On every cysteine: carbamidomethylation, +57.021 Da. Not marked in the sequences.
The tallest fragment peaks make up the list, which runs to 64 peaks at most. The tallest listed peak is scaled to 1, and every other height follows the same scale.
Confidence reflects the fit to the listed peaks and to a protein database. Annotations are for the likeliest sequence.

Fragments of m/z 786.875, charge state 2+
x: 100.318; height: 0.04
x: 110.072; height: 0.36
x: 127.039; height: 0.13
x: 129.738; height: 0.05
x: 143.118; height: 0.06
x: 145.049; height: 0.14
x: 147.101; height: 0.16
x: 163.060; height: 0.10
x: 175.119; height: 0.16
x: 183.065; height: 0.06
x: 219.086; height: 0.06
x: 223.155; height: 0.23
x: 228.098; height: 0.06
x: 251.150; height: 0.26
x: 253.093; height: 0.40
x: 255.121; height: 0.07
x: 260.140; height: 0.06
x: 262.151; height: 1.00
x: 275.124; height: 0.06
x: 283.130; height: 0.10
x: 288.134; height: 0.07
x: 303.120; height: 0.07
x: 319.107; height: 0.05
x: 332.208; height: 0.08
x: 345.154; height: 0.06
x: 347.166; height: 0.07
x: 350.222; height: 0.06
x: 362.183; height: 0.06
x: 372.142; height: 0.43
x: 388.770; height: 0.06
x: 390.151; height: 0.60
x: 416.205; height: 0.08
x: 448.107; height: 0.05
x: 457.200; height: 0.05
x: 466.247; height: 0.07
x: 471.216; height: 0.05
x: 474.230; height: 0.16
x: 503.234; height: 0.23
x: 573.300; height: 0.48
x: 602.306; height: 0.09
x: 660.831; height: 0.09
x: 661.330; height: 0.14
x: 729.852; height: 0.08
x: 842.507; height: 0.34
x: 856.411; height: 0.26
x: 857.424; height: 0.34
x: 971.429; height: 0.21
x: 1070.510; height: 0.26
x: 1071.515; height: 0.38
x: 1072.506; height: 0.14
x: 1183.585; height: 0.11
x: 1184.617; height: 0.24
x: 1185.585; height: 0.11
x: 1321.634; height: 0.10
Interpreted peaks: 110.072 = imm H, 175.119 = y1, 223.155 = internal HI-28, 251.150 = internal HI, 253.093 = b2, 262.151 = y2, 275.124 = internal HH, 372.142 = b3-18, 390.151 = b3, 457.200 = y4-17, 474.230 = y4, 503.234 = b4, 573.300 = y5, 602.306 = b5, 660.831 = y12^2, 661.330 = y12^2 iso1, 856.411 = y8, 971.429 = y9, 1070.510 = y10, 1183.585 = y11
Plausible peptides:
* DHHIVDAPDVPDSR [99%]
Chemical formula: C66H101N21O24; Theoretical neutral mass: 1571.7328 Da; Intensity explained: 60%; Bonds covered: 9 of 13; Protein's organism: Chlamydomonas reinhardtii; Neutral mass: 1571.735 Da; Order not fixed by the main ion series: D1-H2, A7-D9, P11-D12

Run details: Organism of origin: Chlamydomonas reinhardtii. Experimental condition: strain: 21gr (CC-1690, mt+); genotype: wild type; material: cilia. Proteolysis: trypsin. Instrument: Q Exactive HF (fragmentation by HCD).